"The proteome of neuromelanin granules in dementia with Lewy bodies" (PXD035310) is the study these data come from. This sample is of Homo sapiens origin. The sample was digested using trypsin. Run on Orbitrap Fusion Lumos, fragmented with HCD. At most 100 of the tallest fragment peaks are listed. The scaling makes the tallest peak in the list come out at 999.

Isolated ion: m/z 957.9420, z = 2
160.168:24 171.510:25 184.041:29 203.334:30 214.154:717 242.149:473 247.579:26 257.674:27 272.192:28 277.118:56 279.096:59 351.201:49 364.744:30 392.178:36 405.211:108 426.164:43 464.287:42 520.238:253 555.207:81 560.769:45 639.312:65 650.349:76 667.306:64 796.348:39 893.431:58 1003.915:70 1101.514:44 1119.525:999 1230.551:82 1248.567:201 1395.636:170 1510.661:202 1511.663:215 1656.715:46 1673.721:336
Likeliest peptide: [+57.0215]-ALYDFEPENEGELGFK (70%); alternatively another sequence or form (30%)
Measured neutral mass: 1913.869 Da
Fragment matches: 351.201 y3; 464.287 y4; 650.349 y6; 893.431 y8; 1119.525 y10; 1248.567 y11; 1395.636 y12; 1510.661 y13; 1673.721 y14; 242.149 b2; 405.211 b3; 520.238 b4; 667.306 b5; 796.348 b6; 1101.514 y10-H2O; 1230.551 y11-H2O; 214.154 a2; 639.312 a5; 277.118 internal-FE; 279.096 internal-YD; 392.178 internal-LYD; 426.164 internal-YDF; 555.207 internal-YDFE; 1511.663 y13+i